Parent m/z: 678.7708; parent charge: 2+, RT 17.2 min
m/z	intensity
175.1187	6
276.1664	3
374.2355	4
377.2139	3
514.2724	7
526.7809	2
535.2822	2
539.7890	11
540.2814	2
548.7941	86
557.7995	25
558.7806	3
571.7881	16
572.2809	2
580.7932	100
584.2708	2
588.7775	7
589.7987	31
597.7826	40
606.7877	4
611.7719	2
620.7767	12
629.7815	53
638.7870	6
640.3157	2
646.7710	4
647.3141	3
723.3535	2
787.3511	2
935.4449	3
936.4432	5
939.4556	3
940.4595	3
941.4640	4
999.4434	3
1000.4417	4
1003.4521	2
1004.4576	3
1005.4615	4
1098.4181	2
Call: [TMTpro]-S[Phospho]M[Oxidation]GS[Phospho]HTTR, 99%
Molecular formula: C41[13C]7H84N14[15N]2O23P2S
Mass error: +0.3 ppm
Matched intensity: 17%
Neutral mass: 1355.527 Da
Identified fragments: [(175.12, "y(1)"), (276.17, "y(2)"), (377.21, "y(3)"), (514.27, "y(4)"), (629.78, "precursor-H3PO4²⁺"), (640.32, "y(6)-H3PO4"), (646.77, "precursor-CH4SO²⁺"), (787.35, "y(7)-H3PO4")]

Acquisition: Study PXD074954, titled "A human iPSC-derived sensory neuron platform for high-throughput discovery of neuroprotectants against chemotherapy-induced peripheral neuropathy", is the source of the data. Taxon: Homo sapiens. Sample details: run type: fraction series; extract: Fe-NTA phosphopeptide enrichment; fraction: 17. Peptides were generated by digestion with trypsin. Data were collected with HCD fragmentation on Orbitrap Ascend.